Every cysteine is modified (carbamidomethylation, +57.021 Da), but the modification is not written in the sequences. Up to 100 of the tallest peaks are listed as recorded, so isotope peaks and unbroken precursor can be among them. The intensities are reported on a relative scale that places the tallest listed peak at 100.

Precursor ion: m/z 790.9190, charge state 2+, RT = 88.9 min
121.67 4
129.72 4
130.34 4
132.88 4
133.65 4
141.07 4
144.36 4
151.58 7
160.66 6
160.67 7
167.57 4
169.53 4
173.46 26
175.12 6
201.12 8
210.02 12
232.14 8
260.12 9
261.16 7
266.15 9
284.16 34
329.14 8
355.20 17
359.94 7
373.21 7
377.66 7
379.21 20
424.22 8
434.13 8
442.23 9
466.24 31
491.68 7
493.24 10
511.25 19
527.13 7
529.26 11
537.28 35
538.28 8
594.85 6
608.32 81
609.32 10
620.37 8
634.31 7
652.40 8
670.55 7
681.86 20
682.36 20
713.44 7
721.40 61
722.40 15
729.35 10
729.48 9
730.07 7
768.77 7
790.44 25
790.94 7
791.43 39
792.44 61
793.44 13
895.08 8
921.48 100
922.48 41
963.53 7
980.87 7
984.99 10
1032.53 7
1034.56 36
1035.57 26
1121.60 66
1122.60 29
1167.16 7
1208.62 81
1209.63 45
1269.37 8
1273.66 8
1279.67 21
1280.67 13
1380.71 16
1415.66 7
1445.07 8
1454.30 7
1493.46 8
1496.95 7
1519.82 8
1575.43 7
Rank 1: LSTASSLEALAASFGR
Assignment confidence: 99%
PTMs: none; Molecular formula: C68H113N19O24; Theoretical neutral mass: 1579.8206 Da; Taxon: Dehalococcoides mccartyi
Annotated peaks:
175.12 → y(1)
201.12 → b(2)
232.14 → y(2)
260.12 → internal STA
284.16 → b(3)-H2O
355.20 → b(4)-H2O
373.21 → b(4)
379.21 → y(3)
442.23 → b(5)-H2O
466.24 → y(4)
529.26 → b(6)-H2O
537.28 → y(5)
538.28 → y(5) iso1
608.32 → y(6)
609.32 → y(6) iso1
681.86 → y(14)-H2O++
682.36 → y(14)-H2O++ iso1
721.40 → y(7)
722.40 → y(7) iso1
921.48 → y(9)
922.48 → y(9) iso1
1034.56 → y(10)
1035.57 → y(10) iso1
1121.60 → y(11)
1122.60 → y(11) iso1
1208.62 → y(12)
1209.63 → y(12) iso1
1279.67 → y(13)
1280.67 → y(13) iso1
1380.71 → y(14)

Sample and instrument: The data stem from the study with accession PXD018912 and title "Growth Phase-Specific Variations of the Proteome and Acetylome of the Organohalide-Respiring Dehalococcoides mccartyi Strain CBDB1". Sample: Dehalococcoides mccartyi CBDB1. Conditions of this sample: strain: CBDB1; material: cells; medium: carbonate-buffered synthetic medium with acetate, hydrogen and 1,2,3-trichlorobenzene. Enzyme: trypsin.